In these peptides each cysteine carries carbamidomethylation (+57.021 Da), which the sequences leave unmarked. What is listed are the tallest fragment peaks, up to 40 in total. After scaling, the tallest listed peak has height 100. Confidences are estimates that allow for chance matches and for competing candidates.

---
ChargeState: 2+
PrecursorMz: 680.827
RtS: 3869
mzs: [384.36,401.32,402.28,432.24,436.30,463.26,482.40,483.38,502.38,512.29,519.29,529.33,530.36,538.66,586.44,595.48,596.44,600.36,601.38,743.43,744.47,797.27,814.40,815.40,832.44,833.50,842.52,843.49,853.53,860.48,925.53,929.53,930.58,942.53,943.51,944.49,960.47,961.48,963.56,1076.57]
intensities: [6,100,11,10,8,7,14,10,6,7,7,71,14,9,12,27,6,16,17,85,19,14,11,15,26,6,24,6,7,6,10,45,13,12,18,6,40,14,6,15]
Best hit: GNLM(ox)SVDVQPER
Chance of being right: 0.99
PTMs: oxidation on M4 | Matched intensity: 87% | Bond coverage: 7 of 11 | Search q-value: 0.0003 | Protein match: Uncharacterized protein (Bd2696, Q6MJS3) | Location: 143-154 | Order not shown by the fragments: G1-N2, D7-V8, P10-R12
Peak annotations:
401.32 y(3)
529.33 y(4)
743.43 y(6)
842.52 y(7)
929.53 y(8)
1076.57 y(9)
595.48 y(10)++
432.24 b(4)
519.29 b(5)
832.44 b(8)
960.47 b(9)
384.36 y(3)-NH3
512.29 y(4)-NH3
586.44 y(10)-H2O++
502.38 b(5)-NH3
600.36 b(6)-H2O
601.38 b(6)-NH3
814.40 b(8)-H2O
815.40 b(8)-NH3
942.53 b(9)-H2O
943.51 b(9)-NH3
402.28 y(3) iso1
530.36 y(4) iso1
744.47 y(6) iso1
833.50 b(8) iso1
843.49 y(7) iso1
930.58 y(8) iso1
944.49 b(9)-NH3 iso1
961.48 b(9) iso1

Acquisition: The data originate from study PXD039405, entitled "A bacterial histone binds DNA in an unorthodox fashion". The sample: organism: Bdellovibrio bacteriovorus; material: cells; extract: sucrose gradient top fraction (soluble cytosolic proteins); method: LTQ Orbitrap Velos, CID, 120 min stepped gradient. Enzymatic digestion was performed using trypsin. The fragments were produced by CID. Fragment masses are of low resolution, good to about 0.5 m/z.